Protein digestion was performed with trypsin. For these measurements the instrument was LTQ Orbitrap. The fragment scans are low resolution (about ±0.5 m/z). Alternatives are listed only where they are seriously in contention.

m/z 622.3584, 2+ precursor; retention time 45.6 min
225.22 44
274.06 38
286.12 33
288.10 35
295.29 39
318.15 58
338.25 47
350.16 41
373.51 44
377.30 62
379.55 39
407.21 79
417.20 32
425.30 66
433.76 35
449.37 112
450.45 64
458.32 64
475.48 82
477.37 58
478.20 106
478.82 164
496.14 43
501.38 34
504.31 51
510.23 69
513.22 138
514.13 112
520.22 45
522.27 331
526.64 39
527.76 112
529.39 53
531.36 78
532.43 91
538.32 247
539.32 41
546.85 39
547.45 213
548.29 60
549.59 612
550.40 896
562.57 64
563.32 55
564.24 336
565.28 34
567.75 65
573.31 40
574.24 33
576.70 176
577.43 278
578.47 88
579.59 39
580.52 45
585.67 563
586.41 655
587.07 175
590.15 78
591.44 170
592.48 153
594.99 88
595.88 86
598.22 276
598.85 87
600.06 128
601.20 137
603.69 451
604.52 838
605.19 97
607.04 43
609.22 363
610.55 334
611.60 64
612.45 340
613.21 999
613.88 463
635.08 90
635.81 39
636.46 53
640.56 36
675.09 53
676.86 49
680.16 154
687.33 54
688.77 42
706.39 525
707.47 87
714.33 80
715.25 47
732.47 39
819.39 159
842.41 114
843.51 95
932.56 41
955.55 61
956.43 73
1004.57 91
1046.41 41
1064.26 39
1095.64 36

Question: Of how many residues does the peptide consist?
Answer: 12 residues long.

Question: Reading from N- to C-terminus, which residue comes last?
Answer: Lysine, symbol K.

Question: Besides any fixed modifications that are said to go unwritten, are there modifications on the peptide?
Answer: Yes, modified as follows: a heavy SILAC label on K12.

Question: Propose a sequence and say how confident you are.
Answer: SLSHLAAPVQSK[Label:13C(6)] (0.99)

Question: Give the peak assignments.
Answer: 288.10 b3 | 350.16 y3-18 | 407.21 b4-18 | 478.82 y9^2+ | 510.23 a5 | 513.22 y10-18^2+ | 520.22 b5-18 | 522.27 y10^2+ | 538.32 b5 | 539.32 b5 M+1 | 564.24 y5 | 565.28 y5 M+1 | 609.22 b6 | 613.21 parent-18^2+ | 680.16 b7 | 706.39 y7 | 707.47 y7 M+1 | 819.39 y8 | 956.43 y9 | 1004.57 b10

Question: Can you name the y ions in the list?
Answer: y5, y7, y8, y9 and y10.

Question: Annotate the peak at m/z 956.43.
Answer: Peak m/z 956.43 -> y9: the last 9 residues (HLAAPVQSK), charge 1+.

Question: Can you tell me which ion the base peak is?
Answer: At m/z 613.21 the ion is parent-18^2+, which denotes the whole peptide after loss of water.

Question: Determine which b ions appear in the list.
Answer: b3, b5, b6, b7 and b10.